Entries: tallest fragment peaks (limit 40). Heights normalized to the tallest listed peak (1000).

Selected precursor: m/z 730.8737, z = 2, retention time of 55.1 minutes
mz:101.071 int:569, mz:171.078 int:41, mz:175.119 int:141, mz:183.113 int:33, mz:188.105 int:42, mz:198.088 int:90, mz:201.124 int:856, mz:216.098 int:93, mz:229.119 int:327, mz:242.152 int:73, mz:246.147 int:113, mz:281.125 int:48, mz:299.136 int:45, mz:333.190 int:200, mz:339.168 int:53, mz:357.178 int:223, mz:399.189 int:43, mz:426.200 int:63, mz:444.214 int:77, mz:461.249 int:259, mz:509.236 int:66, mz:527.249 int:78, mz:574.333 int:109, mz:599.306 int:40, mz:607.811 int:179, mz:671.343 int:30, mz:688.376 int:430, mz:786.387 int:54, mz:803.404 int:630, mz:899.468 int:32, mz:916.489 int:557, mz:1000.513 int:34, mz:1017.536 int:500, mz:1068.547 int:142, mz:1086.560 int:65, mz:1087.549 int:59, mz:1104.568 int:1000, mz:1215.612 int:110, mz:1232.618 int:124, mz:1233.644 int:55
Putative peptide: DLQSTLDNIQSAR, probability 99%
Modifications: none; Chemical formula: C59H101N19O24; Error: +4.2 ppm; Protein: ATP synthase subunit d, mitochondrial (ATP7, P30902); Position in protein: 117-129; Taxon: Saccharomyces cerevisiae; Precursor neutral mass: 1459.733 Da; Order not fixed by the main ion series: D1-L2, S11-A12
What each peak is: y1 (175.119), y3 (333.190), y4 (461.249), y5 (574.333), y6 (688.376), y7 (803.404), y8 (916.489), y9 (1017.536), y10 (1104.568), y11 (1232.618), b2 (229.119), b3 (357.178), b4 (444.214), y6-NH3 (671.343), y8-NH3 (899.468), y10-H2O (1086.560), y10-NH3 (1087.549), y11-NH3 (1215.612), y11-H2O++ (607.811), b3-H2O (339.168), b4-H2O (426.200), b5-H2O (527.249), a2 (201.124), internal QS-CO (188.105), internal QS-H2O (198.088), internal QS (216.098), internal LQ (242.152), imm. Q (101.071)

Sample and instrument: The biological material was derived from Saccharomyces cerevisiae. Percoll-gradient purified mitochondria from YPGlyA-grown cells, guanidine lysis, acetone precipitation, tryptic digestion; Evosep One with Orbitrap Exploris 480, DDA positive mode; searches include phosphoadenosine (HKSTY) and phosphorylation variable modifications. The sample: material: mitochondria; genotype: wild type; method: Orbitrap Exploris 480, DDA positive mode. Proteolytic enzyme: trypsin. Fragmented by HCD.